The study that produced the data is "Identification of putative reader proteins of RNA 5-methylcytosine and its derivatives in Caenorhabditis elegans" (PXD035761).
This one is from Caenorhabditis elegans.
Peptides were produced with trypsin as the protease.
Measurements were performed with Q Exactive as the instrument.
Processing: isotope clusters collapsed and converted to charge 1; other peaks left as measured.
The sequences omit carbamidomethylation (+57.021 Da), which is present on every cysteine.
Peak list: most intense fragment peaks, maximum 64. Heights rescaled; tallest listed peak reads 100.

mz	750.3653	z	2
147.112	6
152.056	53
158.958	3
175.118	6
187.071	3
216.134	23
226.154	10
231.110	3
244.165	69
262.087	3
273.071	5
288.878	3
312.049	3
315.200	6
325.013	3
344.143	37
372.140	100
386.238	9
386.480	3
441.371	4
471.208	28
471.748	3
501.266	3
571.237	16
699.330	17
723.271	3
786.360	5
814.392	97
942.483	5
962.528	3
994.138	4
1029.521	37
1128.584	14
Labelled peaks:
147.112 y1
187.071 int. DA
216.134 int. SK
226.154 y2-H2O
244.165 y2
273.071 b2
315.200 y3
344.143 a3
372.140 b3
386.238 y4
471.208 b4
471.748 y9++
501.266 y5
571.237 int. PTDDAA
699.330 y7-H2O
814.392 y8
942.483 y9
1029.521 y10
1128.584 y11
Match: [+27.9949]-EDVVSKPTDDAAPK
Reliability: very likely, 90%
Next best: nothing close
Modified residues: formylation on the N-terminus | Formula: C63H102N16O26 | Bonds covered: 10 of 13 | Organism: Caenorhabditis elegans